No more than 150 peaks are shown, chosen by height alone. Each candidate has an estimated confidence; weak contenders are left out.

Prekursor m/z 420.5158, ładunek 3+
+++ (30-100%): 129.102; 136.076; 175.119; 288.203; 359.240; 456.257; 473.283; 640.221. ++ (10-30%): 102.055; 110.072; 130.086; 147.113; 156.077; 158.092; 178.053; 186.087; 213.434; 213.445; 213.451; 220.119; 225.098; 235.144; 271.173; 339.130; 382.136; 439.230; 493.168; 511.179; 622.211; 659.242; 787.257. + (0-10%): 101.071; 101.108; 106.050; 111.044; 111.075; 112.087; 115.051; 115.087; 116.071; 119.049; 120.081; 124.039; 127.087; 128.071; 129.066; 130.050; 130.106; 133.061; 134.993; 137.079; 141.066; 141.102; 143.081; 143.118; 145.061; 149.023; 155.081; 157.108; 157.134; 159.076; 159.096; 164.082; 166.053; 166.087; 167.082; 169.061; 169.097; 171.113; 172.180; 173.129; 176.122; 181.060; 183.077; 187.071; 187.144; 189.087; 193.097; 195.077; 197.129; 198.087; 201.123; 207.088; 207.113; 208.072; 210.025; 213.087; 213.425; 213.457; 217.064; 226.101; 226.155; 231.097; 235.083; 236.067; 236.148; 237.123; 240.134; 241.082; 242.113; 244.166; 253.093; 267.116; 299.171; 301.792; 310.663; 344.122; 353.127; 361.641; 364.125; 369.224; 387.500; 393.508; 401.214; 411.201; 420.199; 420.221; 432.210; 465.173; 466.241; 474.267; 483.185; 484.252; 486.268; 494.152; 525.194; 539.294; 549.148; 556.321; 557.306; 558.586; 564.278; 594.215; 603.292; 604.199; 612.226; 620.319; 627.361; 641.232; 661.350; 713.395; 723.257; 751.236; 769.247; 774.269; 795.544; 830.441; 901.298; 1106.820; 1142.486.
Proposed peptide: N(+0.98)HEEEM(+15.99)NALR (99%)
Mods: deamidation on N1 and oxidation on M6
Formula: C49H78N16O21S
Monoisotopic mass: 1258.5248 Da
Precursor error: +0.6 ppm
Intensity explained: 53%
Order not shown by the fragments: N1-H2
Labelled peaks: E immonium at 102.06; H immonium at 110.07; H immonium M+1 at 111.08; R-NH3 immonium at 112.09; y1-H2O at 157.11; y1-NH3 at 158.09; y1-NH3 M+1 at 159.10; y1 at 175.12; y1 M+1 at 176.12; internal NA at 186.09; a2 at 225.10; a2 M+1 at 226.10; b2-H2O at 235.08; b2-NH3 at 236.07; b2 at 253.09; y2 at 288.20; internal NAL at 299.17; y5^2 at 310.66; y3 at 359.24; b3-H2O at 364.13; b3 at 382.14; y4-NH3 at 456.26; y4 at 473.28; a4 at 483.19; b4-H2O at 493.17; b4-NH3 at 494.15; b4 at 511.18; internal HEEE at 525.19; y5-CH4SO at 556.32; y5-NH3 at 603.29; a5 at 612.23; y5 at 620.32; b5-H2O at 622.21; b5 at 640.22; b6-CH4SO at 723.26; b6-H2O at 769.25; b6 at 787.26; b7 at 901.30

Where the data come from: The sample material stems from Nicotiana benthamiana. Digest: trypsin. Fragment peaks have been charge-reduced to 1+ wherever their charge could be determined.